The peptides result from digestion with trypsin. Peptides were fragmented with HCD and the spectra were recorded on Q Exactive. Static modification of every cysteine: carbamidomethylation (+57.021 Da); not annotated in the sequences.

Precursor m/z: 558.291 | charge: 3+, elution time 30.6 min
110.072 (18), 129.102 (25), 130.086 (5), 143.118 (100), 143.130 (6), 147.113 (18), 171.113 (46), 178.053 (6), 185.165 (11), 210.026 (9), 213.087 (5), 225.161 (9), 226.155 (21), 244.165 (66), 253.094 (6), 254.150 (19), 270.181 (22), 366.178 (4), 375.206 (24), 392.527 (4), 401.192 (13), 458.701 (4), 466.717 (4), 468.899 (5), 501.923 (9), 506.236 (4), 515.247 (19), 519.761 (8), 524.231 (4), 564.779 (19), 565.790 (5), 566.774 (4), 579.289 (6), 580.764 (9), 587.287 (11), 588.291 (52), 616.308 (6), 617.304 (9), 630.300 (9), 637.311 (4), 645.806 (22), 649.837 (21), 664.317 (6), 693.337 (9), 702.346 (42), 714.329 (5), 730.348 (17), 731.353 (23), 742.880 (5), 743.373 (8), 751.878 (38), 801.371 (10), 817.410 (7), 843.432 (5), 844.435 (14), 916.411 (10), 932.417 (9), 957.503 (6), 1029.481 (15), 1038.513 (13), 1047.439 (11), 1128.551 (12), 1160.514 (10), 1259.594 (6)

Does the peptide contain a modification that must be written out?
No modifications to list.

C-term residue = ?
K, that is, lysine.

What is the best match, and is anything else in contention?
GLVLDHGTRHPDMPK
ID confidence: 99%
Alternative assignments: -

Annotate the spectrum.
110.072 = imm H, 129.102 = y1-H2O, 130.086 = y1-NH3, 143.118 = a2, 147.113 = y1, 171.113 = b2, 213.087 = int PD, 226.155 = y2-H2O, 244.165 = y2, 253.094 = int DH, 270.181 = b3, 366.178 = int LDH, 375.206 = y3, 519.761 = y9(2+), 579.289 = y10-H2O(2+), 587.287 = y5, 588.291 = y10(2+), 645.806 = y11(2+), 649.837 = b12(2+), 693.337 = y12-H2O(2+), 702.346 = y12(2+), 742.880 = y13-H2O(2+), 743.373 = y13-NH3(2+), 751.878 = y13(2+), 1038.513 = y9